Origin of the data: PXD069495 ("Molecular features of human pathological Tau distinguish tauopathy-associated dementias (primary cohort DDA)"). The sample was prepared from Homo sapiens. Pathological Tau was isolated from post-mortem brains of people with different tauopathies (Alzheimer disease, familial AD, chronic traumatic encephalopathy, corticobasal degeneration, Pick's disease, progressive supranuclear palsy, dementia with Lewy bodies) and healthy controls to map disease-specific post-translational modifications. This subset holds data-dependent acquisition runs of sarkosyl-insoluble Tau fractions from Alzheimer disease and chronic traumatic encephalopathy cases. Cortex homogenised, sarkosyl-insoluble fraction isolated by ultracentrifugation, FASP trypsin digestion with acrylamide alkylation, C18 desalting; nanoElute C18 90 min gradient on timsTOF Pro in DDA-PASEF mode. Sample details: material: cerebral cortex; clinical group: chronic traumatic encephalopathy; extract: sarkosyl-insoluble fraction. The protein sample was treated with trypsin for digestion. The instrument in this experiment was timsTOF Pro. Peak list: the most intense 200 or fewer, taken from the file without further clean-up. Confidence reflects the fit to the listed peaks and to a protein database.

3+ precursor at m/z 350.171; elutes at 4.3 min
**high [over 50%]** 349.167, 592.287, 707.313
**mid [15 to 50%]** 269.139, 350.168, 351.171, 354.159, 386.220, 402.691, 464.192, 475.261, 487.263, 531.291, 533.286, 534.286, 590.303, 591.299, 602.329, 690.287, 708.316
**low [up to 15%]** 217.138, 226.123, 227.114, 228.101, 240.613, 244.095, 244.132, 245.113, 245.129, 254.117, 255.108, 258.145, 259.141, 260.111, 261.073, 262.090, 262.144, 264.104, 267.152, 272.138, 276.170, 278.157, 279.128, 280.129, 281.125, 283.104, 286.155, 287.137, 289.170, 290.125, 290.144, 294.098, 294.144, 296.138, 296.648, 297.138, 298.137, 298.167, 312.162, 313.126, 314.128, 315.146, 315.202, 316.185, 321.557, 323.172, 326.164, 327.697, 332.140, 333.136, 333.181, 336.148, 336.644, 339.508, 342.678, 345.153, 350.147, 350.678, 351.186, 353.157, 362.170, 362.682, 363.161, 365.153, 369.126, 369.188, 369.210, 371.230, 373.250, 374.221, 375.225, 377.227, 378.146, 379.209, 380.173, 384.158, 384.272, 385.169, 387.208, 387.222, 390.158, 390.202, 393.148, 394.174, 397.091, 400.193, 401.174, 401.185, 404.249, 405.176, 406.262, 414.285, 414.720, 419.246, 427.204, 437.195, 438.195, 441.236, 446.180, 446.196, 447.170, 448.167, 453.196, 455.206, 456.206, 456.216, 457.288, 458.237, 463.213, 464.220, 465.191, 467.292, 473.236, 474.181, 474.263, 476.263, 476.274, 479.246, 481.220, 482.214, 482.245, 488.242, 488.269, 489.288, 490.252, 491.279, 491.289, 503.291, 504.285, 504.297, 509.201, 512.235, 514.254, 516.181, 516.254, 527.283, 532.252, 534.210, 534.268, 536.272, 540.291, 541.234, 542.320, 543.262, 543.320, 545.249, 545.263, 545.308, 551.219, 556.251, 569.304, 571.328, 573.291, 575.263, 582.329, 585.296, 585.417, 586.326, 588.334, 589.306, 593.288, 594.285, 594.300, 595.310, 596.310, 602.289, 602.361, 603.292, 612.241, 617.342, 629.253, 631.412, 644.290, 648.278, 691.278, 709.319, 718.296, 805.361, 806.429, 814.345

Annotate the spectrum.
464.192 = y3, 592.287 = y4, 296.648 = y4 2+, 707.313 = y5, 354.159 = y5 2+, 402.691 = y6 2+, 245.129 = b2, 332.140 = y2-NH3, 446.180 = y3-H2O, 447.170 = y3-NH3, 575.263 = y4-NH3, 690.287 = y5-NH3, 345.153 = y5-H2O 2+, 394.174 = y6-NH3 2+, 217.138 = a2, 350.168 = parent 3+, 456.206 = int. PDKD, 465.191 = y3 13C, 593.288 = y4 13C, 708.316 = y5 13C, 709.319 = y5 13C2

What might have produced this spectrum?
MLPDKDC[+71.0371]R
Assignment confidence: 0.90
Close rivals: nothing close

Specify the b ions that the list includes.
b2.

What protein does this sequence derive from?
Cofilin-1 (CFL1, P23528), residues 74 to 81.